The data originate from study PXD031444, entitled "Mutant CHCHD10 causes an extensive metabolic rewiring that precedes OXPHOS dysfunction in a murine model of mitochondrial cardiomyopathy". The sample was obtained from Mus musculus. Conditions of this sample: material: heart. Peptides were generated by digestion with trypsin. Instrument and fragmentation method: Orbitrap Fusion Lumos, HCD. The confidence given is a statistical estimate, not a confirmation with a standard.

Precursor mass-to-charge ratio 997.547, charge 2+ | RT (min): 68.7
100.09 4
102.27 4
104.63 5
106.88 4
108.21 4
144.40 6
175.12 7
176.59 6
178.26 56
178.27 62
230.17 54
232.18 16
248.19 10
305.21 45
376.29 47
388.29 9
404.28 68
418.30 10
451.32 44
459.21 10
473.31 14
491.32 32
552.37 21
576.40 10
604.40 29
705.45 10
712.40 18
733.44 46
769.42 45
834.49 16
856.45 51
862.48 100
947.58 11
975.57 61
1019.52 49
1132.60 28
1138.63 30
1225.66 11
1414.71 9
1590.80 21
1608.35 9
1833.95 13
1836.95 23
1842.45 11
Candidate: [TMTpro]-VSLEEIYSGC[Carbamidomethyl]TK[TMTpro] [almost certain]
Modifications: a TMTpro tag on the N-terminus, carbamidomethylation on C10 and a TMTpro tag on K12
Formula: C75[13C]14H146N16[15N]4O28S
Explained intensity: 72%
Bonds covered: 11 of 11
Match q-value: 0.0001
Precursor neutral mass: 1993.079 Da
Order not fixed by the main ion series: none
Fragment matches: {"305.21": "cleaved tag", "376.29": "a_1", "404.28": "b_1", "451.32": "y_1", "459.21": "internal SLEE", "473.31": "b_2-H2O", "491.32": "b_2", "552.37": "y_2", "576.40": "a_3", "604.40": "b_3", "705.45": "a_4", "712.40": "y_3", "733.44": "b_4", "769.42": "y_4", "834.49": "a_5", "856.45": "y_5", "862.48": "b_5", "947.58": "a_6", "975.57": "b_6", "1019.52": "y_6", "1132.60": "y_7", "1138.63": "b_7", "1225.66": "b_8", "1590.80": "y_11"}